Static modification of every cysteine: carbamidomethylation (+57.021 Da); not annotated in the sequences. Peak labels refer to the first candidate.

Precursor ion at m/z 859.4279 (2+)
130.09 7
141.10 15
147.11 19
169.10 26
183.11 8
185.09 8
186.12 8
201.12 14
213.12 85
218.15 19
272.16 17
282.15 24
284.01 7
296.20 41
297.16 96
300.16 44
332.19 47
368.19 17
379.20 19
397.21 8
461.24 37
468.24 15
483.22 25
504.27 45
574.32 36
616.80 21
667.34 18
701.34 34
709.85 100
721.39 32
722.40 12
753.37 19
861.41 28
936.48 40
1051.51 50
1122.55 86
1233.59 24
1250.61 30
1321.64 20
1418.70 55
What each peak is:
- 147.11: y1 +K
- 218.15: y2 +A
- 332.19: y3 +N
- 461.24: y4 +E
- 574.32: y5 +L
- 721.39: y6 +F
- 936.48: y8 +SQ
- 1051.51: y9 +D
- 1122.55: y10 +A
- 1250.61: y11 +Q
- 1321.64: y12 +A
- 1418.70: y13 +P
- 709.85: y13(2+)
- 753.37: y14(2+) +S
- 213.12: b2 +(ac)-GL
- 300.16: b3 +S
- 397.21: b4 +P
- 468.24: b5 +A
- 667.34: b7 +QA
- 130.09: y1-NH3
- 201.12: y2-NH3
- 1233.59: y11-NH3
- 616.80: y11-H2O(2+)
- 701.34: y13-NH3(2+)
- 282.15: b3-H2O
- 379.20: b4-H2O
- 272.16: a3
- 141.10: internal-PA-CO
- 169.10: internal-PA
- 185.09: internal-SP
- 297.16: internal-PAQ
- 368.19: internal-PAQA
- 483.22: internal-PAQAD
Match: (ac)-GLSPAQADSQFLENAK (99%)
Formula: C74H116N20O27; Calculated monoisotopic mass: 1716.8319 Da; Cleavages seen: 13 of 15; Source protein: Band 4.1-like protein 2 (EPB41L2, O43491); Observed mass: 1716.841 Da

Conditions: Organism of origin: Homo sapiens. Enzyme: trypsin. Peptide fragmentation: HCD.